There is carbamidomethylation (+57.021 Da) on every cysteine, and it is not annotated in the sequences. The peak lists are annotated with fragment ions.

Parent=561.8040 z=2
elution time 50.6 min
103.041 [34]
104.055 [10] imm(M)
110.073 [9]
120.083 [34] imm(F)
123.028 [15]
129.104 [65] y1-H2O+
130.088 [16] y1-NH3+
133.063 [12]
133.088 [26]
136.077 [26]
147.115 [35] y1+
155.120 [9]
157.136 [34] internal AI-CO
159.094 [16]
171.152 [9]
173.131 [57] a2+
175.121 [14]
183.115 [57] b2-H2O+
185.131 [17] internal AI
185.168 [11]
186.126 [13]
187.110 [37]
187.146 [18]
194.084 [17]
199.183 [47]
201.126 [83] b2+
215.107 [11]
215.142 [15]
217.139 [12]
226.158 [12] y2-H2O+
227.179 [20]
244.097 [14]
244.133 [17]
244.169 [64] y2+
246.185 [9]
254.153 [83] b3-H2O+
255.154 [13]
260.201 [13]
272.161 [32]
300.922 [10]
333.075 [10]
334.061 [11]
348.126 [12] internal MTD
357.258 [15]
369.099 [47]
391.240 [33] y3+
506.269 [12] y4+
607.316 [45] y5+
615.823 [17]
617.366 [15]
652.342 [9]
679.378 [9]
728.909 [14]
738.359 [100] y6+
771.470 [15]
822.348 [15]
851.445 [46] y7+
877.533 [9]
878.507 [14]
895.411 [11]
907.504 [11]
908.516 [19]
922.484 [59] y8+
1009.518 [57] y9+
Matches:
- ISAIMTDFPK (0.50)
- LSAIMTDFPK (0.50)
Mass alone cannot separate the I and L versions.

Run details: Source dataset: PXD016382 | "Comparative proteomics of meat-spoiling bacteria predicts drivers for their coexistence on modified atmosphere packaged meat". The sample: material: bacterial cells; medium: meat simulation medium; time: exponential growth phase. Protease: trypsin. Run on Q Exactive HF-X, fragmented with HCD.